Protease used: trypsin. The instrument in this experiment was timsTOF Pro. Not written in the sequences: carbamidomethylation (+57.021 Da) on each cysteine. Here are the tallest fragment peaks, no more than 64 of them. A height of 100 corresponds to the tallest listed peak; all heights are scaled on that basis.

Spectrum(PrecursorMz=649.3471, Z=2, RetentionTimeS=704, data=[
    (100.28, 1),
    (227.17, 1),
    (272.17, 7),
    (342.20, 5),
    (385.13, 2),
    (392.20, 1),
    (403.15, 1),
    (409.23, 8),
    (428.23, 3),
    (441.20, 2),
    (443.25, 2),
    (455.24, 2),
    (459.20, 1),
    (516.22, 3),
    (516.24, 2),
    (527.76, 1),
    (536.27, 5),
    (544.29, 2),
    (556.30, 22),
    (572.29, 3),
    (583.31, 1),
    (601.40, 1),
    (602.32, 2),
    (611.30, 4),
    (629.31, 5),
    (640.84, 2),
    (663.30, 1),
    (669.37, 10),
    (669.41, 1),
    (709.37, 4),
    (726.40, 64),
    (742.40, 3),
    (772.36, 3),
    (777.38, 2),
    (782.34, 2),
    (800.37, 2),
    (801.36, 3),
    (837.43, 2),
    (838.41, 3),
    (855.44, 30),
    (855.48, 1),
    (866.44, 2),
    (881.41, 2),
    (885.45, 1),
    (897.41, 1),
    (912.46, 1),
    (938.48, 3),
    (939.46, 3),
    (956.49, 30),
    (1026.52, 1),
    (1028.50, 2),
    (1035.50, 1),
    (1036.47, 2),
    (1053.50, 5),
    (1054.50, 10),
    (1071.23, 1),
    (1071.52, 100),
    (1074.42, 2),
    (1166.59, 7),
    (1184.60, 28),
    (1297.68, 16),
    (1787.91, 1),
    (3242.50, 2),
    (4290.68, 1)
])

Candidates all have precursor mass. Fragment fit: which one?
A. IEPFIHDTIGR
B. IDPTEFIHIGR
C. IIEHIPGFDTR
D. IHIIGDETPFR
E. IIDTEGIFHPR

Pick E, IIDTEGIFHPR. Matched b and y ions: 1 for A, 1 for B, 4 for C, 1 for D and 18 for E.

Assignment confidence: 99%
Fragment annotation: b2+ 227.17, y2+ 272.17, b3+ 342.20, y3-NH3+ 392.20, int(DTEG) 403.15, y3+ 409.23, y7++ 428.23, b4+ 443.25, int(GIFH) 455.24, y9++ 536.27, y4+ 556.30, b5+ 572.29, b6-H2O+ 611.30, b6+ 629.31, y5+ 669.37, y6-NH3+ 709.37, y6+ 726.40, b7+ 742.40, y7-H2O+ 837.43, y7-NH3+ 838.41, y7+ 855.44, y8-H2O+ 938.48, y8-NH3+ 939.46, y8+ 956.49, b9+ 1026.52, y9-H2O+ 1053.50, y9-NH3+ 1054.50, y9+ 1071.52, y10-H2O+ 1166.59, y10+ 1184.60, precursor+ 1297.68